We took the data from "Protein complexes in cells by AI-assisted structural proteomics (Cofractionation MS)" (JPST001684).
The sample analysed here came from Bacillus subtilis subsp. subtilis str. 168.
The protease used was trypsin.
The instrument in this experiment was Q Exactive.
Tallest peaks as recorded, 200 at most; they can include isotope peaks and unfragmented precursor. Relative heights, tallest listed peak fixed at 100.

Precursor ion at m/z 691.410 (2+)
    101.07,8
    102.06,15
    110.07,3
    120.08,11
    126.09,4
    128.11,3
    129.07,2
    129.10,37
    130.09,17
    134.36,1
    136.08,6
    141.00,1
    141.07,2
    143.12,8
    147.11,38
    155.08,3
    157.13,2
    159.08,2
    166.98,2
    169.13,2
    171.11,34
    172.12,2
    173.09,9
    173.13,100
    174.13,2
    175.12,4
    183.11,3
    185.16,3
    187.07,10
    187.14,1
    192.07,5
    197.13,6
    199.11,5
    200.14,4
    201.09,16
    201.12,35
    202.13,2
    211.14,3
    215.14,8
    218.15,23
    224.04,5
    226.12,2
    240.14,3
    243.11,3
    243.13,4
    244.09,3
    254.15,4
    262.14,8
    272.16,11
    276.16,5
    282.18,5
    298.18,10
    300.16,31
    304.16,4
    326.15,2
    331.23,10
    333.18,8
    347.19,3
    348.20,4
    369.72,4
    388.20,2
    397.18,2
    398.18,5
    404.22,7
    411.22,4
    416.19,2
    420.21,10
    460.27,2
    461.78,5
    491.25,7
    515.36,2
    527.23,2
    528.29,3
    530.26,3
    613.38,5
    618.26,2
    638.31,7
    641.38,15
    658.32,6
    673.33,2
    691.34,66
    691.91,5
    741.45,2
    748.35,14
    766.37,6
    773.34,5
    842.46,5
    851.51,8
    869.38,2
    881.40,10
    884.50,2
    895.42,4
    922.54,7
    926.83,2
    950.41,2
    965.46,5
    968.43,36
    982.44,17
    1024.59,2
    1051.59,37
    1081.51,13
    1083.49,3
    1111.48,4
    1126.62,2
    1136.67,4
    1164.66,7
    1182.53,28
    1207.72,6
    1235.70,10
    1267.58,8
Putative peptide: RVSANLPLAELAK (99%)
Elemental formula: C61H108N18O18
Share of listed intensity explained: 31%
Bonds covered: 8 of 12
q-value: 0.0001
Protein match: Uncharacterized oxidoreductase YfjR (yfjR, O34969)
Precursor neutral mass: 1380.805 Da
Order not shown by the fragments: R1-N5
Fragment assignments: 102.06: imm E, 129.10: y1-H2O, 130.09: y1-NH3, 147.11: y1, 200.14: y2-H2O, 201.12: y2-NH3, 202.13: y2-NH3 isotope, 218.15: y2, 282.18: internal-PLA, 331.23: y3, 369.72: b7^2, 411.22: internal-PLAE, 460.27: y4, 461.78: b9^2, 528.29: b5, 613.38: a6, 641.38: b6, 741.45: y7, 851.51: b8, 922.54: b9, 1051.59: b10, 1136.67: a11, 1164.66: b11, 1207.72: y12-H2O, 1235.70: b12